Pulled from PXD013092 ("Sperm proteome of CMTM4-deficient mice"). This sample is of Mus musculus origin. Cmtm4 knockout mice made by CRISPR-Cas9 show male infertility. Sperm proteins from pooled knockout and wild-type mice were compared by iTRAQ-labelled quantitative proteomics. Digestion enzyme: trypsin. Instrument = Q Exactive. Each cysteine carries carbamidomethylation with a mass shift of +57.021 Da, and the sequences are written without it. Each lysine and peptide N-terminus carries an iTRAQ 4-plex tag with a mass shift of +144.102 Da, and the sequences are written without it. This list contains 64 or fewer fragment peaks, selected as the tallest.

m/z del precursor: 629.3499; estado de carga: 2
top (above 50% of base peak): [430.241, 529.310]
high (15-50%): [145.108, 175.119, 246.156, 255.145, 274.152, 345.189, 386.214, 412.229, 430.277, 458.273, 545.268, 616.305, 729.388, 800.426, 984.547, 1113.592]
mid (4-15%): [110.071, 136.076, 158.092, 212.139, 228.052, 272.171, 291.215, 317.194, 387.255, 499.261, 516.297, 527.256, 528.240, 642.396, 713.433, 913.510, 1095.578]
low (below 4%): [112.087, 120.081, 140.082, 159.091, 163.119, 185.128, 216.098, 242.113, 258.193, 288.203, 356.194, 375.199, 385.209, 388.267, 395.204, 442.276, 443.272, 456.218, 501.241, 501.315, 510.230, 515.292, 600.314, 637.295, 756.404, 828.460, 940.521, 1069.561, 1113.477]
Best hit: EALALAN[+0.9840]GTPR
Confidence: almost certain
Other contenders: n/a
Modified residues: deamidation on N7
Molecular formula: C51[13C]3H92N15[15N]O18
Theoretical neutral mass: 1256.6847 Da
Intensity explained: 77%
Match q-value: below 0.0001
Source protein: Aldehyde dehydrogenase family 16 member A1 (Aldh16a1, Q571I9)
Residues: 414-424
Identified fragments: 430.241: y4+; 529.310: b4+; 458.273: b3+; 345.189: b2+; 255.145: y2-NH3+; 274.152: b1+; 175.119: y1+; 545.268: y5+; 800.426: y8+; 430.277: a3+; 246.156: a1+; 984.547: y10+; 412.229: y4-H2O+; 729.388: y7+; 616.305: y6+; 145.108: intact tag; 272.171: y2+; 642.396: b5+; 913.510: y9+; 158.092: y1-NH3+; 528.240: y5-NH3+; 527.256: y5-H2O+; 317.194: a2+; 713.433: b6+; 828.460: b7+; 112.087: imm. R-NH3; 501.315: a4+; 185.128: internal-AL; 356.194: y3-NH3+